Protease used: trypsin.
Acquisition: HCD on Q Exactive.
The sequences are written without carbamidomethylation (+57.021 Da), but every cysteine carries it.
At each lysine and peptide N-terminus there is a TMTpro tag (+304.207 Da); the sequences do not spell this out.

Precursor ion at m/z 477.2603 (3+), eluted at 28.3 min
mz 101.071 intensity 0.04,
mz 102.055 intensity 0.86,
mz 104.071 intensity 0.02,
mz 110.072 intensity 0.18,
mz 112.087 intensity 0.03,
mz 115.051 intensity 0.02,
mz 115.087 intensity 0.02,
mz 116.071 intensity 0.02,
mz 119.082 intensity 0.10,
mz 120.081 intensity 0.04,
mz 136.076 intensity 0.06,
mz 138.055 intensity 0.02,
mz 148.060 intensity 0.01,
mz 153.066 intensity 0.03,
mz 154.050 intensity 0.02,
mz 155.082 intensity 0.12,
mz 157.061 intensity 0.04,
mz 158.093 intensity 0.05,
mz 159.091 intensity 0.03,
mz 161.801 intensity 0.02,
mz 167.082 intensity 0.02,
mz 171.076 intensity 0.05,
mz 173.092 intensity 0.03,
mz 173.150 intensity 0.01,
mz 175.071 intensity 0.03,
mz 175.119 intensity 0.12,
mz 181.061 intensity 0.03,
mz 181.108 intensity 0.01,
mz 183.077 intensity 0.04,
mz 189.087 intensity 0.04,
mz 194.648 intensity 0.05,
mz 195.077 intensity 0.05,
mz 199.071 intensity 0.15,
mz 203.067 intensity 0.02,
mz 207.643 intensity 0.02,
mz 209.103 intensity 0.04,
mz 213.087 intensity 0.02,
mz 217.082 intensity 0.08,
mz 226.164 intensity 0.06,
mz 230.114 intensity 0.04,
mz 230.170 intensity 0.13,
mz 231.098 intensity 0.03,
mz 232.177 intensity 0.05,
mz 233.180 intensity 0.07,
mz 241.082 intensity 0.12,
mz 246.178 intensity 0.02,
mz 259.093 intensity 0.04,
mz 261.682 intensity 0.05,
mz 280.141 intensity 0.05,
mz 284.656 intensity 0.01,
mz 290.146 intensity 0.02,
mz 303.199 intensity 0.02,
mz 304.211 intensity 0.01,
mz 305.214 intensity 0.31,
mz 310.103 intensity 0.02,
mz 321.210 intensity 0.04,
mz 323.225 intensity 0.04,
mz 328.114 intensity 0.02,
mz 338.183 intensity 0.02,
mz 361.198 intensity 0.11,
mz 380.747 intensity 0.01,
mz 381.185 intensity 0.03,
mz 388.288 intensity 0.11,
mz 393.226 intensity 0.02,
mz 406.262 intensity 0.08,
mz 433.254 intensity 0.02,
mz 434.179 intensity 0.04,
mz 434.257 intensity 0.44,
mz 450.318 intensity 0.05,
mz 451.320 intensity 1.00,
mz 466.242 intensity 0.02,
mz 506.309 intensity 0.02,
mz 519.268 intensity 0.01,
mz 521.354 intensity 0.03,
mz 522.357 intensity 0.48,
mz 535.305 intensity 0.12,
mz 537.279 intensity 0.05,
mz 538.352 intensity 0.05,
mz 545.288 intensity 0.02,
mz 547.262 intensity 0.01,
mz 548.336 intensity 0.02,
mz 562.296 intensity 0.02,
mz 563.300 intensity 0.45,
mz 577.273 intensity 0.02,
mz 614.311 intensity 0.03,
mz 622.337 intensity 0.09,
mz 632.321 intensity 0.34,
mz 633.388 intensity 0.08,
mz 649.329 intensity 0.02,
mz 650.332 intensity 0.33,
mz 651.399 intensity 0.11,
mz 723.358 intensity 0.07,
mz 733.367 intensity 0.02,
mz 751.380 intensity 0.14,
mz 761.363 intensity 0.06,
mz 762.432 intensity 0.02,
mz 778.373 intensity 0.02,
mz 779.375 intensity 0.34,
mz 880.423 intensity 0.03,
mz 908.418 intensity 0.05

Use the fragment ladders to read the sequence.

The precursor at m/z 477.2603, charge 3+, has a neutral mass of 1428.759 Da.

y ladder (C-terminus first), start = water + proton (19.018):
y1 451.320: +432.302 = K(+304.21)
y2 522.357: +71.037 = A
y3 651.399: +129.042 = E
From the last y ion to the intact peptide (MH+): 778.37 = a gap (residues unknown)

b-ion ladder, read starting at the N-terminus, from a single proton (1.007):
b1 434.257: +433.250 = E with the terminal +304.21
b2 563.300: +129.043 = E
b3 650.332: +87.032 = S
b4 779.375: +129.043 = E
b5 908.418: +129.043 = E
Difference between MH+ less water and the last b ion: 503.34 = a gap that fits A + K(+304.21) (order open)

For the matched peptide, EESEEAK, the calculated mass is 1428.759 Da.

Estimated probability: 0.99
Labelled peaks:
451.320	y1
226.164	y1(2+)
522.357	y2
261.682	y2(2+)
651.399	y3
434.257	b1
563.300	b2
650.332	b3
779.375	b4
908.418	b5
633.388	y3-H2O
762.432	y4-H2O
545.288	b2-H2O
632.321	b3-H2O
761.363	b4-H2O
406.262	a1
535.305	a2
622.337	a3
751.380	a4
880.423	a5
189.087	internal ES-CO
199.071	internal ES-H2O
217.082	internal ES
231.098	internal EE-CO
241.082	internal EE-H2O
259.093	internal EE
102.055	imm(E)
305.214	cleaved tag